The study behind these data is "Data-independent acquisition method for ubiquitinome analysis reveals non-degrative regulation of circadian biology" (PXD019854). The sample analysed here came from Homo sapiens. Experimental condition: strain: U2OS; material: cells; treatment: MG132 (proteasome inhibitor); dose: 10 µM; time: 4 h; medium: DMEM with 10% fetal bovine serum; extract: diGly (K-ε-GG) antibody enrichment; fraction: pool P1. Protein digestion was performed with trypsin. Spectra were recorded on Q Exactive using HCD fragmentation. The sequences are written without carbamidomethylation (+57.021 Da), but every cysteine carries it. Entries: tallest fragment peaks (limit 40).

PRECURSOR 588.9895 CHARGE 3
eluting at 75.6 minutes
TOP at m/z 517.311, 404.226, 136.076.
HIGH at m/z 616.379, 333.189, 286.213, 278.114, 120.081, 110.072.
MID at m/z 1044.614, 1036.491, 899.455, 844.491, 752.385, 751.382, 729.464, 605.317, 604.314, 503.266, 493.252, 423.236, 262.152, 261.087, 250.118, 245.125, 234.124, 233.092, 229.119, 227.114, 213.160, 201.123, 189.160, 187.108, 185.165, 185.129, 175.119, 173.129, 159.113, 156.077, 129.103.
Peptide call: VSYEK[GG]SIDLVLAASR (prob. 0.99)
Mods: a diglycine remnant of ubiquitin on K5; Monoisotopic mass: 1763.9418 Da; Explained intensity: 57%; Protein match: NBAS subunit of NRZ tethering complex (NBAS, A2RRP1); Residues: 1165-1179; Protein's organism: Homo sapiens; Observed mass: 1763.947 Da; Residues the ladder does not order: V1-S2, Y3-K5, S6-I7
Assignments: {"136.076": "immonium Y", "159.113": "a2", "173.129": "internal SI-CO", "175.119": "y1", "185.129": "internal LA", "185.165": "internal LV-CO", "187.108": "b2", "201.123": "internal SI", "213.160": "internal LV", "229.119": "internal ID", "245.125": "y2-NH3", "262.152": "y2", "333.189": "y3", "404.226": "y4", "517.311": "y5", "616.379": "y6", "729.464": "y7", "844.491": "y8", "1036.491": "b8", "1044.614": "y10"}